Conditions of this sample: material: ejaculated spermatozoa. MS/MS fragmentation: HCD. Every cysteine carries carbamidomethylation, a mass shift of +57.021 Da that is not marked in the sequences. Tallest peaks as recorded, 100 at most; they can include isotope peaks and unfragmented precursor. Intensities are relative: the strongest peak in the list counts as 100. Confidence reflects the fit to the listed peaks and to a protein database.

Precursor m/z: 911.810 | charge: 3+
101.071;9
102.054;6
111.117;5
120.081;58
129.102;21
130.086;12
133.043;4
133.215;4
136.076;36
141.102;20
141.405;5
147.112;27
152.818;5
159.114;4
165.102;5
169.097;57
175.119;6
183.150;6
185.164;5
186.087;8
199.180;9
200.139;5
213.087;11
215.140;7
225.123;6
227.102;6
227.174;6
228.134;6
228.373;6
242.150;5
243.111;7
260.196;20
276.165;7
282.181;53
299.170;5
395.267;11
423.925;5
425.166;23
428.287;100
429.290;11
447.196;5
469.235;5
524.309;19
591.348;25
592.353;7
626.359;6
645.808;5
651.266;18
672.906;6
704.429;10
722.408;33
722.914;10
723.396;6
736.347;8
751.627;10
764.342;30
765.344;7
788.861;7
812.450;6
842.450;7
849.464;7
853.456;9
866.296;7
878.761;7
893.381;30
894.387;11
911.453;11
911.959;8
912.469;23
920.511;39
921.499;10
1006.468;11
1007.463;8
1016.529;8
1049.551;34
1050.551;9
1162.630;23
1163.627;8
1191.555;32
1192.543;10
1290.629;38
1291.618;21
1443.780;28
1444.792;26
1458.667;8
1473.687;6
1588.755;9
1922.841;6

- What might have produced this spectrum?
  {"PDPDPELEIGQVPALLESELYPALK": "99%"}

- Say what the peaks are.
  y(4) = 428.287 | internal PA = 169.097 | internal PAL = 282.181 | y(8) = 920.511 | b(12) = 1290.629 | imm Y = 136.076 | y(9) = 1049.551 | y(13)++ = 722.408 | b(11) = 1191.555 | b(7) = 764.342 | b(8) = 893.381 | y(1) = 147.112 | y(5) = 591.348 | y(10) = 1162.630 | b(4) = 425.166 | y(1)-H2O = 129.102 | internal PA-CO = 141.102 | y(2) = 260.196 | internal PALLE = 524.309 | b(6) = 651.266 | y(1)-NH3 = 130.086 | y(4) M+1 = 429.290 | b(8) M+1 = 894.387 | b(2) = 213.087 | b(9) = 1006.468 | internal PALL = 395.267 | y(13)++ M+1 = 722.914 | y(6) = 704.429 | internal LL-CO = 199.180 | imm Q = 101.071 | y(9) M+1 = 1050.551 | y(10) M+1 = 1163.627 | internal GQ = 186.087 | a(7) = 736.347 | y(5) M+1 = 592.353 | b(7) M+1 = 765.344 | internal QV = 228.134 | internal PE = 227.102 | internal LL = 227.174 | imm E = 102.054 | internal IGQ = 299.170 | internal QV-CO = 200.139

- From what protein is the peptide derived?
  Spermatogenesis-associated protein 32 (SPATA32, Q96LK8), residues 58 to 82.